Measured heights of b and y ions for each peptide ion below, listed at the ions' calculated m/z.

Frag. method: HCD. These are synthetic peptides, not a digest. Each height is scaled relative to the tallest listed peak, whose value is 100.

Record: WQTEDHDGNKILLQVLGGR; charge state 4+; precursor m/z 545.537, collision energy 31
175.119 10 y1
201.627 8 y4^2+
232.140 2 y2
289.162 56 y3
315.145 12 b2
371.732 2 y7^2+
402.246 100 y4
404.259 2 y11^3+
501.314 83 y5
545.637 3 y15^3+
622.334 21 y17^3+
629.373 65 y6
634.396 3 y12^2+
662.799 3 b11^2+
691.909 10 y13^2+
742.457 44 y7
817.952 2 y15^2+
855.541 43 y8
968.625 8 y9

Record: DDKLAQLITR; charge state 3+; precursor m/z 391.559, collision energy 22
175.119 8 y1
195.129 8 y3^2+
231.061 5 b2
251.671 8 y4^2+
272.142 1 b5^2+
276.167 53 y2
315.700 1 y5^2+
336.172 19 b6^2+
351.219 1 y6^2+
359.156 3 b3
389.251 100 y3
392.714 4 b7^2+
471.808 11 y8^2+
472.240 11 b4
502.335 69 y4
529.322 4 y9^2+
543.277 22 b5
630.393 4 y5
671.336 40 b6
784.420 15 b7

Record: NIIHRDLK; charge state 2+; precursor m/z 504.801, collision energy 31
147.113 17 y1
228.134 50 b2
260.197 48 y2
334.696 8 y5^2+
341.218 7 b3
375.206 8 b6^2+
391.238 33 y6^2+
431.748 5 b7^2+
447.780 10 y7^2+
478.277 3 b4
531.325 15 y4
634.378 3 b5
668.384 72 y5
749.405 51 b6
781.468 100 y6
862.489 9 b7
894.552 2 y7

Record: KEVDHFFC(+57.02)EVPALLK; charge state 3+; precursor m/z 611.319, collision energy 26
147.113 36 y1
187.144 3 y3^2+
258.145 4 b2
260.197 27 y2
271.189 11 y5^2+
305.153 21 b5^2+
357.213 5 b3
373.281 7 y3
378.687 52 b6^2+
452.222 52 b7^2+
465.260 23 y8^2+
472.240 8 b4
532.237 34 b8^2+
538.794 26 y9^2+
541.371 100 y5
596.758 64 b9^2+
609.299 59 b5
612.328 47 y10^2+
640.439 28 y6
646.292 67 b10^2+
680.858 13 y11^2+
694.819 4 b11^2+
730.337 29 b12^2+
738.371 14 y12^2+
756.367 22 b6
769.482 38 y7
786.879 31 b13^2+
787.905 42 y13^2+
843.421 23 b14^2+
852.427 70 y14^2+
903.436 9 b7
929.512 59 y8
1076.581 32 y9
1192.509 5 b9
1223.649 5 y10
1291.578 9 b10

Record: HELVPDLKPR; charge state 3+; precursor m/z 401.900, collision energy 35
175.119 52 y1
240.134 5 b4^2+
257.179 21 y4^2+
267.109 56 b2
272.172 100 y2
363.219 25 y6^2+
380.193 51 b3
400.267 35 y3
479.261 51 b4
513.351 31 y4
628.378 26 y5
691.341 13 b6
725.430 31 y6

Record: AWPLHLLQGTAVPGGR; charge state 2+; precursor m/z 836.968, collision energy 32
175.119 12 y1
232.140 1 y2
258.124 30 b2
289.162 3 y3
355.176 13 b3
386.215 70 y4
468.261 4 b4
485.283 9 y5
556.320 9 y6
594.830 2 b11^2+
603.341 53 y12^2+
605.319 13 b5
657.368 8 y7
659.883 4 y13^2+
708.410 100 y14^2+
714.389 51 y8
718.404 16 b6
721.401 1 b14^2+
801.449 12 y15^2+
831.488 9 b7
842.448 54 y9
955.532 92 y10
959.546 5 b8
1016.568 2 b9
1068.616 67 y11
1117.615 3 b10
1188.652 3 b11
1205.675 44 y12
1287.721 10 b12
1318.759 13 y13
1415.812 29 y14

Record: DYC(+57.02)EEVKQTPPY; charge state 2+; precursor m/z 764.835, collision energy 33
182.081 3 y1
279.098 6 b2
279.134 59 y2
376.187 100 y3
439.128 9 b3
477.234 3 y4
568.171 6 b4
577.245 1 b9^2+
625.772 1 b10^2+
697.213 11 b5
733.388 6 y6
796.282 5 b6
832.456 2 y7
924.377 1 b7
961.499 2 y8
1052.435 4 b8
1090.542 1 y9
1153.483 6 b9
1250.536 1 b10
1250.572 1 y10

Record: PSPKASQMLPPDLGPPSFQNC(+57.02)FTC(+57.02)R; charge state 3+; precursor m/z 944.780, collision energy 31
175.119 13 y1
185.092 9 b2
414.208 9 b8^2+
436.197 12 y3
658.779 11 y10^2+
707.306 100 y11^2+
735.816 10 y12^2+
827.408 19 b8
857.339 16 y6
898.398 8 y15^2+
924.472 10 b18^2+
940.492 75 b9
946.925 93 y16^2+
985.398 12 y7
1132.466 13 y8
1316.551 44 y10
1362.709 8 b13
1413.604 30 y11
1419.730 19 b14
1470.625 24 y12

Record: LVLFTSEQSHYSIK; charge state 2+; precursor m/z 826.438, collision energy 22
147.113 11 y1
213.160 24 b2
260.197 5 y2
326.244 24 b3
347.229 12 y3
473.312 7 b4
510.292 10 y4
574.360 5 b5
590.286 8 y10^2+
647.351 7 y5
663.820 32 y11^2+
720.362 100 y12^2+
734.383 10 y6
769.896 15 y13^2+
862.442 13 y7
991.484 10 y8
1078.516 30 y9
1142.584 9 b10
1179.564 41 y10
1305.647 9 b11
1326.632 24 y11
1392.679 5 b12
1439.717 15 y12
1505.763 11 b13

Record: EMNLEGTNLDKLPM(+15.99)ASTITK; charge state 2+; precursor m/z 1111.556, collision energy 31
147.113 12 y1
248.160 48 y2
261.090 8 b2
361.245 26 y3
375.133 59 b3
462.292 23 y4
488.217 11 b4
549.324 11 y5
617.260 13 b5
620.361 11 y6
728.361 9 b13^2+
864.450 100 y8
977.534 11 y9
1220.656 13 y11
1358.662 48 b12
1447.782 10 y13

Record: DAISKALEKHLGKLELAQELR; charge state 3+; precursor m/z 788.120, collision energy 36
175.119 30 y1
187.071 43 b2
288.203 41 y2
300.155 31 b3
387.187 17 b4
417.246 7 y3
515.282 3 b5
545.304 8 y4
547.304 6 b10^2+
550.327 6 y9^2+
578.838 6 y10^2+
586.320 17 b6
603.846 12 b11^2+
616.341 29 y5
635.380 6 y11^2+
696.404 9 b13^2+
699.404 7 b7
703.909 31 y12^2+
729.425 44 y6
752.946 5 b14^2+
767.957 21 y13^2+
828.446 9 b8
832.478 17 y14^2+
858.468 60 y7
874.009 5 b16^2+
889.020 27 y15^2+
924.539 59 y16^2+
971.552 70 y8
988.586 22 y17^2+
1032.102 58 y18^2+
1088.644 6 y19^2+
1099.647 18 y9
1156.668 100 y10
1269.753 40 y11
1406.811 20 y12

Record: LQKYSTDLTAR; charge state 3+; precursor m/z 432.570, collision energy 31
174.106 2 y3^2+
175.119 24 y1
230.648 3 y4^2+
242.150 18 b2
246.156 24 y2
288.161 1 y5^2+
310.674 1 b5^2+
338.685 2 y6^2+
347.204 100 y3
361.198 1 b6^2+
370.245 3 b3
418.711 5 b7^2+
460.288 60 y4
463.733 1 y8^2+
475.253 1 b8^2+
527.780 22 y9^2+
533.308 6 b4
561.295 1 b10^2+
575.315 44 y5
591.809 2 y10^2+
620.340 2 b5
676.362 13 y6
721.388 1 b6
763.394 28 y7
836.415 6 b7
926.458 30 y8
949.499 1 b8
1054.553 1 y9

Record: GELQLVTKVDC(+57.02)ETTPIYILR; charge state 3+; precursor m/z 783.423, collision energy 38
175.119 35 y1
187.071 15 b2
288.203 28 y2
300.155 5 b3
387.747 11 y6^2+
401.287 9 y3
564.350 47 y4
677.434 14 y5
741.414 4 b7
774.487 100 y6
804.427 8 y13^2+
875.535 19 y7
976.583 21 y8
1105.625 5 y9
1265.656 12 y10
1380.683 19 y11
1479.751 10 y12
1607.846 7 y13

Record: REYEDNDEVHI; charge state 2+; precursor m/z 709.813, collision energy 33
269.161 90 y2
368.229 7 y3
578.257 6 b4
644.265 14 b10^2+
693.284 22 b5
807.327 7 b6
922.354 47 b7
1051.396 100 b8
1150.465 81 b9